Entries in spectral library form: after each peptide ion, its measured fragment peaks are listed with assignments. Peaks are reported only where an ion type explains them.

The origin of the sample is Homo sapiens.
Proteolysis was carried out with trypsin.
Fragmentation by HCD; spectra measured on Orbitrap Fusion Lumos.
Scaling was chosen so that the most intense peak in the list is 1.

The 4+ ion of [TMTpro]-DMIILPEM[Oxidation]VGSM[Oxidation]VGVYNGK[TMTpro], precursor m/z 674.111
#1 136.0754	0.360 (Y immonium)
#2 183.1486	0.072 (internal-LP-CO)
#3 199.1071	0.045 (internal-PE-CO)
#4 211.1435	0.041 (internal-LP)
#5 219.1155	0.040 (internal-M[Oxidation]V-CO)
#6 227.1019	0.082 (internal-PE)
#7 247.1104	0.028 (internal-M[Oxidation]V)
#8 277.0846	0.021 (internal-EM[Oxidation])
#9 278.1127	0.055 (internal-YN)
#10 292.0954	0.026 (internal-GSM[Oxidation])
#11 304.1318	0.019 (internal-M[Oxidation]VG)
#12 305.2138	0.061 (tag ion)
#13 311.6955	0.019 (y3++)
#14 374.1372	0.249 (internal-PEM[Oxidation])
#15 384.7142	0.038 (y4-NH3++)
#16 391.1637	0.041 (internal-M[Oxidation]VGS)
#17 420.2411	0.128 (b1)
#18 451.3198	0.218 (y1)
#19 473.2057	0.084 (internal-PEM[Oxidation]V)
#20 508.3411	0.541 (y2)
#21 523.2863	0.030 (a2)
#22 530.2272	0.053 (internal-PEM[Oxidation]VG)
#23 551.2816	0.355 (b2)
#24 605.3575	0.127 (y3-NH3)
#25 617.2595	0.046 (internal-PEM[Oxidation]VGS)
#26 622.3845	0.444 (y3)
#27 636.3704	0.105 (a3)
#28 664.3658	1.000 (b3)
#29 749.4551	0.056 (a4)
#30 768.4211	0.122 (y4-NH3)
#31 777.4498	0.989 (b4)
#32 785.4473	0.354 (y4)
#33 862.5391	0.037 (a5)
#34 870.4521	0.026 (y14-CH4SO++)
#35 870.9536	0.038 (y14-CH4SO++ isotope)
#36 884.5160	0.040 (y5)
#37 890.5339	0.703 (b5)
#38 893.4483	0.019 (y14-H2O++)
#39 902.4516	0.023 (y14++)
#40 924.5129	0.028 (y6-NH3)
#41 941.5372	0.149 (y6)
#42 1040.6064	0.047 (y7)
#43 1116.6281	0.033 (b7)
#44 1267.7000	0.023 (y10-CH4SO)
#45 1331.6930	0.019 (y10)
How sure: 99%